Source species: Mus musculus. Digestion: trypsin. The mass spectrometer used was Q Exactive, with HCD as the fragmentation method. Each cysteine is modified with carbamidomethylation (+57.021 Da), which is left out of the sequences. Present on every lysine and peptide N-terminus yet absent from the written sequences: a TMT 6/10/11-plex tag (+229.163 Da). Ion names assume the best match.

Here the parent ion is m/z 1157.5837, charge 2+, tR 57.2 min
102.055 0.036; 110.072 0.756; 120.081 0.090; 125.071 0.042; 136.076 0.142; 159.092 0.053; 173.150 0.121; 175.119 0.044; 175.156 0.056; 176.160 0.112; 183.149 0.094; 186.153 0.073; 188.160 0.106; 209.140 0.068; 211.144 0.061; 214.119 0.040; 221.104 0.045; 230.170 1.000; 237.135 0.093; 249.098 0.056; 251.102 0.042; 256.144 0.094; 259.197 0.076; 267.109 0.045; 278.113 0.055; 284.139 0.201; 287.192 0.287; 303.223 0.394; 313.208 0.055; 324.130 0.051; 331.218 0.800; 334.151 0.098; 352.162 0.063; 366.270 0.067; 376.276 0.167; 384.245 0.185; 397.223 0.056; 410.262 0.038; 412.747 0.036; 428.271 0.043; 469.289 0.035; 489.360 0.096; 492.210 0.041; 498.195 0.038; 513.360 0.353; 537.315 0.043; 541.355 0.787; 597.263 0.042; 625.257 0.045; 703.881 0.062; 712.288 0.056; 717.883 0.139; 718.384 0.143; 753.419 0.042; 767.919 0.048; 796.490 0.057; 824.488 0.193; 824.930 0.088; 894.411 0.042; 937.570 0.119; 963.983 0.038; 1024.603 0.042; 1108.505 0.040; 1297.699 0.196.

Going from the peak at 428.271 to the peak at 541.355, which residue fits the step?
The residue mass of leucine or isoleucine (L/I) is 113.084, which matches the gap of 113.084.

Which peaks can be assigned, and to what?
331.22 b1 +T; 428.27 b2 +P; 541.36 b3 +I; 824.49 b5 +PW; 937.57 b6 +L; 1024.60 b7 +S; 1297.70 b10 +SGE; 717.88 b11^2+ +H; 824.93 b13^2+ +VD; 410.26 b2-H2O; 303.22 a1; 513.36 a3; 796.49 a5; 183.15 PI-CO internal; 209.14 HV-CO internal; 211.14 PI internal; 214.12 NV internal; 237.14 HV internal; 249.10 EH-H2O internal; 256.14 PW-CO internal; 267.11 EH internal; 278.11 YN internal; 284.14 PW internal; 324.13 GEH internal; 352.16 HVD internal; 397.22 IPW internal; 492.21 VDYN internal; 102.06 Imm-E; 110.07 Imm-H; 136.08 Imm-Y; 159.09 Imm-W; 230.17 whole tag; 718.38 b11^2+ M+1

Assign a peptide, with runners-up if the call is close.
* TPIPWLSSGEHVDYNVDVG (prob. 99%)

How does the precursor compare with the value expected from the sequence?
Using the theoretical m/z of 1157.5813, one obtains an error of +2.1 ppm.

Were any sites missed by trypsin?
Count: 0.

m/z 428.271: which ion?
m/z 428.271 = b2; the first 2 residues (TP), charge 1+.